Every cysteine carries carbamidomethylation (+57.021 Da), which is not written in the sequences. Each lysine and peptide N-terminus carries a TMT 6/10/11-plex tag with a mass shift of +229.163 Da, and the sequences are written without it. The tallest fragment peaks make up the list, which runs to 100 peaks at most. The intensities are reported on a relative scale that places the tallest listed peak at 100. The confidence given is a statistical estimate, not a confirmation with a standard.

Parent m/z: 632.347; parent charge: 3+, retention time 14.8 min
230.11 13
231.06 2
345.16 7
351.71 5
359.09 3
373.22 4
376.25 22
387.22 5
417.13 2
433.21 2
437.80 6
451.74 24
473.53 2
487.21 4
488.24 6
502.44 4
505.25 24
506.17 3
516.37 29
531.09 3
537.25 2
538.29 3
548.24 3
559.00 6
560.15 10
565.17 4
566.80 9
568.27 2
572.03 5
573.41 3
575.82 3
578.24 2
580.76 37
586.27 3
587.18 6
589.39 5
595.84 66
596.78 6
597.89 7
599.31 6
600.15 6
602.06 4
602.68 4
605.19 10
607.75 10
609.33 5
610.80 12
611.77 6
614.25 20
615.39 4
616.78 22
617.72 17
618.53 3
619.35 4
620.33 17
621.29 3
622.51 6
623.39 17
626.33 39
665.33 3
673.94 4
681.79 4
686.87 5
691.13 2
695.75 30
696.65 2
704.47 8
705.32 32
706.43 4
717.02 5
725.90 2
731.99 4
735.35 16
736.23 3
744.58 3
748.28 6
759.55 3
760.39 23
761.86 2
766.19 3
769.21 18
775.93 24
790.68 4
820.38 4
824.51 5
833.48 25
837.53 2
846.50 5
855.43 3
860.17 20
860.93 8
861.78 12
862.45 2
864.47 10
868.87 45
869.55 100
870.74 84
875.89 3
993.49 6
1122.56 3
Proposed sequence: DKAEEETEEK (secure)
Mods: only the fixed ones
Theoretical neutral mass: 1894.0140 Da
Bonds covered: 7 of 9
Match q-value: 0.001
Order not shown by the fragments: K2-A3, T7-E8
Peak annotations: 626.33: precursor-H2O 3+, 580.76: b6 2+, 695.75: b8 2+, 516.37: b5 2+, 505.25: y2, 451.74: b4 2+, 775.93: y9 2+, 760.39: b9 2+, 376.25: y1, 735.35: y4, 864.47: y5, 345.16: b1, 993.49: y6, 736.23: y4 isotope, 1122.56: y7, 506.17: y2 isotope

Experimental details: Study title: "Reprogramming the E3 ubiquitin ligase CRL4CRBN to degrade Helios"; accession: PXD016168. Organism: Homo sapiens. Sample conditions: run type: fraction series; strain: Jurkat; material: cells; health: T-cell acute lymphoblastic leukemia cell line; time: 4 hours; tmt channels: vehicle (DMSO) x3, ALV1 1 µM, ALV2 1 µM; fraction: 1. The sample was digested using trypsin. Acquisition details: instrument Orbitrap Fusion Lumos, fragmentation CID. Fragment masses are of low resolution, good to about 0.5 m/z.